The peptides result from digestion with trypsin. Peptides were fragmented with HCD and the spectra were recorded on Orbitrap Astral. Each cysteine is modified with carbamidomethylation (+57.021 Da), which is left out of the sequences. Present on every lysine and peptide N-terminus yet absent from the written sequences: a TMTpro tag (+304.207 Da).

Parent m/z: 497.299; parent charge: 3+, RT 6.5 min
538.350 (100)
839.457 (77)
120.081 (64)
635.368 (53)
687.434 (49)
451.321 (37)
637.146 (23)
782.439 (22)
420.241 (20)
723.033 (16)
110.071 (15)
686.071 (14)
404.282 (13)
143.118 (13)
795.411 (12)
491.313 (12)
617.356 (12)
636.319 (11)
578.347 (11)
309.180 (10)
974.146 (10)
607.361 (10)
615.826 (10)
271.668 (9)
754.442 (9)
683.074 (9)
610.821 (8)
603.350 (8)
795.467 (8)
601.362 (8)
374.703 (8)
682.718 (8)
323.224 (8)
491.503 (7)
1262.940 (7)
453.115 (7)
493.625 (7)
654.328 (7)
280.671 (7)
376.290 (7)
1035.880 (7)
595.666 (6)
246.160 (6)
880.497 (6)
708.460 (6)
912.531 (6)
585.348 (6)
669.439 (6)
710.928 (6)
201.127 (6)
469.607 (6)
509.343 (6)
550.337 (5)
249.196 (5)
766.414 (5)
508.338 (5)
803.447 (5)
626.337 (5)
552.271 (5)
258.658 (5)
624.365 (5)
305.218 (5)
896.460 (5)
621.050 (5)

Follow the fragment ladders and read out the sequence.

The uncharged mass of the precursor at m/z 497.299 (3+) is 1488.875 Da.

From a start of water plus a proton (19.018), the y ions read from the C-terminal end:
y1 451.321: +432.303 = K(+304.21)
y2 538.350: +87.029 = S
y4 708.460: +170.110 = a gap (could be A + V, or G + L/I, in either order)
y6 912.531: +204.071 = a gap (could be F + G, or G + M(+15.99), in either order)
Last y ion to MH+: 577.35 = residues left unassigned

Here is the b series, read from the N-terminus and starting from a proton (1.007):
b1 404.282: +403.275 = V with the terminal +304.21
b2 491.313: +87.031 = S
b3 578.347: +87.034 = S
b4 635.368: +57.021 = G
b5 782.439: +147.071 = F
b6 839.457: +57.018 = G
Interval from the last b ion to the full peptide (MH+ less H2O): 632.41 = residues left unassigned

Between the cleavages of b 839.457 and y 538.350, by the precursor mass: 113.08 = L/I

The peptide that matches is VSSGFGLSK, with a calculated mass of 1488.880 Da. These steps cannot tell L from I.

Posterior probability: 0.99
Marked peaks: y2 538.35, b6 839.46, immonium F 120.08, b4 635.37, y1 451.32, b5 782.44, b1 404.28, b2 491.31, b4-H2O 617.36, b3 578.35, a5 754.44, a1 376.29, y4 708.46, y6 912.53